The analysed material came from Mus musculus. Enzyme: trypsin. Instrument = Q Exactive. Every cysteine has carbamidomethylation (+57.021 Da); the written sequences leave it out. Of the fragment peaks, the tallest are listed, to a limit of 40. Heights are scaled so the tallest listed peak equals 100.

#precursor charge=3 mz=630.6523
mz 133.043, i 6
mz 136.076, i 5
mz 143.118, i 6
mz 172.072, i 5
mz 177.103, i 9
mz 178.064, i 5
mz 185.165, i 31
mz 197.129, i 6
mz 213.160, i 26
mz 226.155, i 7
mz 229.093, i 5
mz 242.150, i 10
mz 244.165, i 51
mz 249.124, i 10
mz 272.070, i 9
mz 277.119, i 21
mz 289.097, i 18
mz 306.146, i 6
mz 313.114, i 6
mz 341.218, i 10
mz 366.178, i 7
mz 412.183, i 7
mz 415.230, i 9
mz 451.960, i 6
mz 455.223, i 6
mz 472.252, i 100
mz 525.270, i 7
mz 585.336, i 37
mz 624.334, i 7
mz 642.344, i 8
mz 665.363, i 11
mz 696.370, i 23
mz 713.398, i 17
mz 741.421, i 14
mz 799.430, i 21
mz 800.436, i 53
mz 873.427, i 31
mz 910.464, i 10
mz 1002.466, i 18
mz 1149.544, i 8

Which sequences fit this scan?
LVEGGSVVFECQIGGNPK
Confidence in the match: near certain, 99%

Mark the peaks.
244.17 y2, 415.23 y4, 472.25 y5, 585.34 y6, 713.40 y7, 873.43 y8, 1002.47 y9, 1149.54 y10, 213.16 b2, 642.34 b7, 741.42 b8, 226.16 y2-18, 455.22 y5-17, 696.37 y7-17, 525.27 b6-18, 624.33 b7-18, 185.17 a2, 172.07 int. GN, 229.09 int. GGN, 242.15 int. QI, 249.12 int. FE-28, 277.12 int. FE, 289.10 int. CQ, 133.04 imm(C(cam))

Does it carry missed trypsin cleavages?
The peptide contains none.

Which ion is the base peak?
What appears at m/z 472.252 is y5, namely the last 5 residues (GGNPK), charge 1+.